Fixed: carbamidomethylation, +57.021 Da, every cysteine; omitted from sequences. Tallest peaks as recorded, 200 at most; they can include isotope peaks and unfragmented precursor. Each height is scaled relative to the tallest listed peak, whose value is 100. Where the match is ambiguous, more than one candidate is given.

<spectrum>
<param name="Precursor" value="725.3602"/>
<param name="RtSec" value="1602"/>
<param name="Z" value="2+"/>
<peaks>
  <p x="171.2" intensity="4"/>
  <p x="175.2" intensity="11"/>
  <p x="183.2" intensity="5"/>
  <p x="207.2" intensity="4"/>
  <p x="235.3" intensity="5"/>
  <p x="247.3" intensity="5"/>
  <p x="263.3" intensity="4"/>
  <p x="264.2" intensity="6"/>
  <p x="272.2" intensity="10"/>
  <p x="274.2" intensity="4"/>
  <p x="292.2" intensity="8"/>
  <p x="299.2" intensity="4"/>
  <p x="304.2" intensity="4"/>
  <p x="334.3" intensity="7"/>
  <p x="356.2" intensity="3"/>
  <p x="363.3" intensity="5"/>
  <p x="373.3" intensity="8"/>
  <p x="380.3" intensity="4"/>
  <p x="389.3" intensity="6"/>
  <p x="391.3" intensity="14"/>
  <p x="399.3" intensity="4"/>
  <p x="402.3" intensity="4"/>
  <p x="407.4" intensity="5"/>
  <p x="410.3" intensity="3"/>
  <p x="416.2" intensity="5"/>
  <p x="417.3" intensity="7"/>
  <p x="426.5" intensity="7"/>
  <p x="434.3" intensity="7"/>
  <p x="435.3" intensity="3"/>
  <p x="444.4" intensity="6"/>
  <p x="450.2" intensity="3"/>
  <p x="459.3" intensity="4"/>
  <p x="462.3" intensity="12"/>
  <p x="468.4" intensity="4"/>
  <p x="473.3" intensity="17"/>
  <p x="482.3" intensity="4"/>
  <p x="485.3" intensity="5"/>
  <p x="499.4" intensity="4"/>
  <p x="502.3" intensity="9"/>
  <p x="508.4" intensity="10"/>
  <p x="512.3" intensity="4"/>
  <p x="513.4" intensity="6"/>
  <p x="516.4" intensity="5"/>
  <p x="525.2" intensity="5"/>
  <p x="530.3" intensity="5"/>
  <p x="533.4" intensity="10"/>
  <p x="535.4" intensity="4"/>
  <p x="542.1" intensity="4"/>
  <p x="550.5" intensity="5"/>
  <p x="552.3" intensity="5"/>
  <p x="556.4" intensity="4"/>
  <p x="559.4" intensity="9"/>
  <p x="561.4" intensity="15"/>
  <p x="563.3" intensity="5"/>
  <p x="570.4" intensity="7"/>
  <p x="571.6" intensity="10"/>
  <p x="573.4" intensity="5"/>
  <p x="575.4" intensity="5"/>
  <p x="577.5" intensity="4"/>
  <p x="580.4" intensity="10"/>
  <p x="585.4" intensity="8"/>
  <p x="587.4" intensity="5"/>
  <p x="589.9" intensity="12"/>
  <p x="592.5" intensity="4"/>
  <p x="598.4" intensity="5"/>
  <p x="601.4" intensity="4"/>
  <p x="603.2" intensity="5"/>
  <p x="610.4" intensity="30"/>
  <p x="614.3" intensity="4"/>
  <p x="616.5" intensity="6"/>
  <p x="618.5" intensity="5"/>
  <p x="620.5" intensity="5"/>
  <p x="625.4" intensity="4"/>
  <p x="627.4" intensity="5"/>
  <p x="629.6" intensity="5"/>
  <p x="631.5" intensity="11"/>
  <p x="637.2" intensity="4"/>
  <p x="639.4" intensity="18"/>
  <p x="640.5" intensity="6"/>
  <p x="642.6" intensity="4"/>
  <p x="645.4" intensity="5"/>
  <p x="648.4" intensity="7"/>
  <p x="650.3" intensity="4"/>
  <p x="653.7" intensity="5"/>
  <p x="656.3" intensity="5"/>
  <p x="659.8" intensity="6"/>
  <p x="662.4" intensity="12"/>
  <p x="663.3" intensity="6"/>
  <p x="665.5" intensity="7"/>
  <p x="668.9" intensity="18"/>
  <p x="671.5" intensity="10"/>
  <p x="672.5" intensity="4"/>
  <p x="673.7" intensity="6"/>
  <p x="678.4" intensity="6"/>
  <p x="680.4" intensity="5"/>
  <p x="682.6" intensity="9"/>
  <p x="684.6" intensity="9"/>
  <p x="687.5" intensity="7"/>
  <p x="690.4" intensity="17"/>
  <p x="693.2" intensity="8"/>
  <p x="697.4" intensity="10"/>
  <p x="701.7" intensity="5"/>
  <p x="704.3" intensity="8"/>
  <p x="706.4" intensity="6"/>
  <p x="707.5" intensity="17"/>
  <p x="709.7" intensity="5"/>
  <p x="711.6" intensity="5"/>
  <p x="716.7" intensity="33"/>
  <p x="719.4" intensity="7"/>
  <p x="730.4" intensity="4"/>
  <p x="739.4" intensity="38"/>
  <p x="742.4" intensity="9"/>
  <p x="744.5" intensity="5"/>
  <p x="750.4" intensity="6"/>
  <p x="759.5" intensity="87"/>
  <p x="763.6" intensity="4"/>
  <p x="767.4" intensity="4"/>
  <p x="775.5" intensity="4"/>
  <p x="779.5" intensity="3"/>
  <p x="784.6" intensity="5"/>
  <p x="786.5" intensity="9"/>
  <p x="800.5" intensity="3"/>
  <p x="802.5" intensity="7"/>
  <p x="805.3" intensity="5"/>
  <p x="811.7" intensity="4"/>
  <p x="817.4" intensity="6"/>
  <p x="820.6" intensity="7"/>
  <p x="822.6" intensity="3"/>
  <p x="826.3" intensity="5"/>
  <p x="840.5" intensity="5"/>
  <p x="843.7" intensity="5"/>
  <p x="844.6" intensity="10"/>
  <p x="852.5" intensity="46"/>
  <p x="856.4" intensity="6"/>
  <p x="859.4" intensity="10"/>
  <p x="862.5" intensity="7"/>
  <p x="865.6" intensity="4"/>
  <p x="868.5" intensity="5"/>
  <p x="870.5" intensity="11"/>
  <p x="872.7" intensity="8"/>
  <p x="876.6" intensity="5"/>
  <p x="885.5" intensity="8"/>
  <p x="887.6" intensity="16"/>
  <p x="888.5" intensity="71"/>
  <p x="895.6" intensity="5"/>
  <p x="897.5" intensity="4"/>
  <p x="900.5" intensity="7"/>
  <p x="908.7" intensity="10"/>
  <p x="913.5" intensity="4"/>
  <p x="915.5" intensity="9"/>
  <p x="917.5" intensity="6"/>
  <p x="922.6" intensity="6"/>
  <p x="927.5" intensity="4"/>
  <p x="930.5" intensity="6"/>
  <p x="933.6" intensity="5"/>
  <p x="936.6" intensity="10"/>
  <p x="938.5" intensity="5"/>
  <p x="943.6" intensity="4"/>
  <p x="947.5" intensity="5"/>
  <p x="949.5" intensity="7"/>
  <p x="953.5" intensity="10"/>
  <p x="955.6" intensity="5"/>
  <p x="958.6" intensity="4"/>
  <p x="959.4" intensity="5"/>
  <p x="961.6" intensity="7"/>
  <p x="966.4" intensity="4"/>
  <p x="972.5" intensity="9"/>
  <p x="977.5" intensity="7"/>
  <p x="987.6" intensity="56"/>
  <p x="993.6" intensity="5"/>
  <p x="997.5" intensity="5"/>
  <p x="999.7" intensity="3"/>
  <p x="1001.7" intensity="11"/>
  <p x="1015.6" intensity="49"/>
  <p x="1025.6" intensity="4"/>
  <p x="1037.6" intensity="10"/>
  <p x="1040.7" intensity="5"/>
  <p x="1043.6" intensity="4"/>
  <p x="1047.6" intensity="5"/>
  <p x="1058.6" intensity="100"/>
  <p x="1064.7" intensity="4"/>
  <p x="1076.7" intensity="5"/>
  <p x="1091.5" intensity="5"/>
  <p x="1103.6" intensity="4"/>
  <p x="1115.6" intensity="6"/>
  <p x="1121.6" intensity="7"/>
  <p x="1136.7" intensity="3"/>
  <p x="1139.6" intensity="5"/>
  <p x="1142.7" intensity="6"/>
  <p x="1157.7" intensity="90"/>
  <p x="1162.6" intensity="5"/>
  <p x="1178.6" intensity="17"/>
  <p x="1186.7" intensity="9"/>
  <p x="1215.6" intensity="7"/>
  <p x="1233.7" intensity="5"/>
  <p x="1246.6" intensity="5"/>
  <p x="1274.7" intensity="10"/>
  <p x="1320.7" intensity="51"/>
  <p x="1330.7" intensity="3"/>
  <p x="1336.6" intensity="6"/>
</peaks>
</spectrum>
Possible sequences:
* LGTYYLEHGGSPR: 99%
Modified residues: none | Elemental formula: C65H96N18O20 | Error: +0.7 ppm | Bond coverage: 10 of 12 | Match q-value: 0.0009 | Observed mass: 1448.706 Da | Order not shown by the fragments: T3-Y4, S11-P12
Marked peaks:
ion	m/z
b2	171.2
y1	175.2
y2 or b3	272.2
y4	416.2
b4-H2O	417.3
y5	473.3
y9++	508.4
a5	570.4
b5-H2O	580.4
y10++ or b11++	589.9
b5	598.4
y6	610.4
y11-H2O++	631.5
y12++	668.9
prec-H2O++	716.7
y7	739.4
b7	840.5
y8	852.5
b8	977.5
y9-H2O	997.5
y9	1015.6
b10	1091.5
y10 or b11	1178.6
y12	1336.6

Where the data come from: Sample conditions: run type: fraction series; organism: Candidatus Nanohaloarchaeum antarcticus with Halorubrum lacusprofundi (enrichment co-culture); material: cells (whole cell protein extract); extract: SDS-PAGE gel slice, in-gel trypsin digest; fraction: gel slice below 52 kDa. Proteins were proteolysed with trypsin. Acquisition was done on Orbitrap Fusion Lumos. MS2 resolution: low (0.5 m/z tolerance).